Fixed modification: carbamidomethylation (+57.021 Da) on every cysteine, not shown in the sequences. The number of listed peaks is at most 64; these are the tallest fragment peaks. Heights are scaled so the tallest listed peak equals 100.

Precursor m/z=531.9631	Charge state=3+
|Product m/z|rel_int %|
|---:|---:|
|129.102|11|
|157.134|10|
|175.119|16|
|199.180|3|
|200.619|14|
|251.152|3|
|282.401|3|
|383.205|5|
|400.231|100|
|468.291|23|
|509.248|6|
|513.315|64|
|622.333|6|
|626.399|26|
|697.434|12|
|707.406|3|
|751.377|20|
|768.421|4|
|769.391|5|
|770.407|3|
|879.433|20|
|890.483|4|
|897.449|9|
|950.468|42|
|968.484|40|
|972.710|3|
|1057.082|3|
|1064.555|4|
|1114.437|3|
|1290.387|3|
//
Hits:
#1 EFIHLEQAILPQR, probability 99%
Mods: none; Matched intensity: 83%; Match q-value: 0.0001; Organism: Trichoplusia ni; Order not shown by the fragments: E1-E6, P11-Q12
Assignments: 175.119 y1 | 400.231 y3 | 200.619 y3++ | 513.315 y4 | 626.399 y5 | 697.434 y6 | 769.391 b6 | 897.449 b7 | 968.484 b8 | 383.205 y3-NH3 | 509.248 b4-H2O | 622.333 b5-H2O | 751.377 b6-H2O | 879.433 b7-H2O | 950.468 b8-H2O | 251.152 internal IH

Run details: The study's record names Spodoptera frugiperda and Trichoplusia ni. Sample details: strain: High Five; material: cells; extract: tryptic peptides, high pH reversed-phase prefractionated; method: MaxQuant Andromeda peak list, HCD FTMS. Protein digestion was performed with trypsin. Processing: isotope clusters collapsed and converted to charge 1; other peaks left as measured.